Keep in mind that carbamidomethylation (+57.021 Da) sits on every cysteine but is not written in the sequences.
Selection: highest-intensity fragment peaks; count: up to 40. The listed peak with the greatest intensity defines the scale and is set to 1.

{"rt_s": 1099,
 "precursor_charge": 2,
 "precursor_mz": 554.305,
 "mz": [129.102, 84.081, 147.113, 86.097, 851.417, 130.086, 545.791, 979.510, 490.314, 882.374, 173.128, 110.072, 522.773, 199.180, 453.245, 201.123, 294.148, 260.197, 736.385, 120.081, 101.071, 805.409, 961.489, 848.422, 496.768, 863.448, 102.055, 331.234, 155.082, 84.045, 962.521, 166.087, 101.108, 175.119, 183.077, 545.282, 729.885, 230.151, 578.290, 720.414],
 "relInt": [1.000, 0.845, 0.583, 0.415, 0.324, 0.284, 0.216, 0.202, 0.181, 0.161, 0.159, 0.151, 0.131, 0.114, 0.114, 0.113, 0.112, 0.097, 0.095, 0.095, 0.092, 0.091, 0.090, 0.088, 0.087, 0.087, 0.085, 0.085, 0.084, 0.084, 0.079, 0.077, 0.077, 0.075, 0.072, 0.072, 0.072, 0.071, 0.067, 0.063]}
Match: KKDFEEALK [99%]
Modified residues: none
Chemical formula: C50H82N12O16
Calculated mass: 1106.5972 Da
Explained intensity: 67%
Bond coverage: 6 of 8
Protein: Stress-induced-phosphoprotein 1 (100119701, A0A7M7G5E0)
Residues: 247-255
Order taken from the database: F4-E6
Interpreted peaks: imm. E-H2O at 84.045, imm. K-NH3 at 84.081, imm. L/I at 86.097, a1 at 101.108, imm. E at 102.055, imm. F at 120.081, y1-H2O at 129.102, y1-NH3 at 130.086, y1 at 147.113, y2 at 260.197, y3 at 331.234, p-NH3++ at 545.791, y6 at 736.385, b7 at 848.422, y7 at 851.417, b8 at 961.489, y8 at 979.510

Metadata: Taxon: Nasonia vitripennis. Digestion: trypsin. The measurements were made on Q Exactive HF.